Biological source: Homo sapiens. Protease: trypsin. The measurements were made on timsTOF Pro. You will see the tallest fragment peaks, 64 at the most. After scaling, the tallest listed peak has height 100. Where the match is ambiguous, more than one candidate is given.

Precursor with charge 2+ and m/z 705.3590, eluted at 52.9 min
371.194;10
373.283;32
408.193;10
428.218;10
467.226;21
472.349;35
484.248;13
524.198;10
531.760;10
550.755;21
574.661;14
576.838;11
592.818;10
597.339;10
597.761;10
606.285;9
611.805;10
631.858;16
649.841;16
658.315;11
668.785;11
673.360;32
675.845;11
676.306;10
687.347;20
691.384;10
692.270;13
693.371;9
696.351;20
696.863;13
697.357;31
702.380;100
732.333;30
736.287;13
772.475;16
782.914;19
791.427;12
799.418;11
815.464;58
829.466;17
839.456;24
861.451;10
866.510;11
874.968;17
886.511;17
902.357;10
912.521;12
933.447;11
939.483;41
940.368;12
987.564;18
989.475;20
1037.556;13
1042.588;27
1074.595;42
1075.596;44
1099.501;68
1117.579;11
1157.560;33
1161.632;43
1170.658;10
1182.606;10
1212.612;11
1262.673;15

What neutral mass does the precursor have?
1408.703 Da [(m/z − 1.00728) × 2].

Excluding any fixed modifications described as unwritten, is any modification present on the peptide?
Yes. The peptide carries the following: oxidation on M1.

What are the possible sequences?
- M[+15.9949]TSSTNNWVLIK - 99%

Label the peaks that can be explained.
y9 13C (1075.60) | y10 (1161.63) | y9 (1074.60) | y4 (472.35) | p-CH4SO²⁺ (673.36) | y3 (373.28) | p-H2O²⁺ (696.35) | y8 (987.56) | y7 (886.51) | y6 (772.48) | y11 (1262.67) | b5 (524.20)

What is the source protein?
AP-3 complex subunit delta-1 (AP3D1, O14617), residues 229 to 240.

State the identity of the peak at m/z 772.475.
The peak at m/z 772.475 comes from y6, that is, the last 6 residues (NWVLIK), charge 1+.

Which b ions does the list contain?
b5.

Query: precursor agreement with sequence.
The calculated m/z comes out at 705.3583, for an error of +1.0 ppm.